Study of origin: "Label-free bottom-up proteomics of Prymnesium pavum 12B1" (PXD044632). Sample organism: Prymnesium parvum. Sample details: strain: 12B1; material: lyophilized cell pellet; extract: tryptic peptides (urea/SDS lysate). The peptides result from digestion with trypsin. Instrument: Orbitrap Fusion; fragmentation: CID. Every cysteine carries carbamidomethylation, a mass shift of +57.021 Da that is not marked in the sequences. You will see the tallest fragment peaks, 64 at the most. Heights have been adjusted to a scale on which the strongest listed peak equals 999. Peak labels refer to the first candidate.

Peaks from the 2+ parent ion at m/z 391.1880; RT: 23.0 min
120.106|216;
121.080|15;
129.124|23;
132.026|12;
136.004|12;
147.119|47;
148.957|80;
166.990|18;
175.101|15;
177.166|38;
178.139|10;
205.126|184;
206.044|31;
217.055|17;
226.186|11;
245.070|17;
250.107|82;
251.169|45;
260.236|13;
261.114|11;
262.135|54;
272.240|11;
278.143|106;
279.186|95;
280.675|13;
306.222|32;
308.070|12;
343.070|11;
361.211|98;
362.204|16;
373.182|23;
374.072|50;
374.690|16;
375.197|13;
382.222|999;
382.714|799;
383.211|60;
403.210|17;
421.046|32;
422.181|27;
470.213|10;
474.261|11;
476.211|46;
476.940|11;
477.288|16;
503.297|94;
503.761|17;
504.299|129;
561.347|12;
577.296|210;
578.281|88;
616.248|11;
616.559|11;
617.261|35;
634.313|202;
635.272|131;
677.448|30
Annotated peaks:
147.119	y1 +K
262.135	y2 +D
361.211	y3 +V
577.296	y5 +TD
634.313	y6 +G
635.272	b6
617.261	b6-18
278.143	a3
Proposed peptide: FGTDVDK - 0.99
PTMs: none | Formula: C34H52N8O13 | Mass error: -5.0 ppm | Share of listed intensity explained: 20% | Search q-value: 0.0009 | Protein match: Tr-type G domain-containing protein (AB1Y20_000861, A0AB34K9V7) | Organism: Prymnesium parvum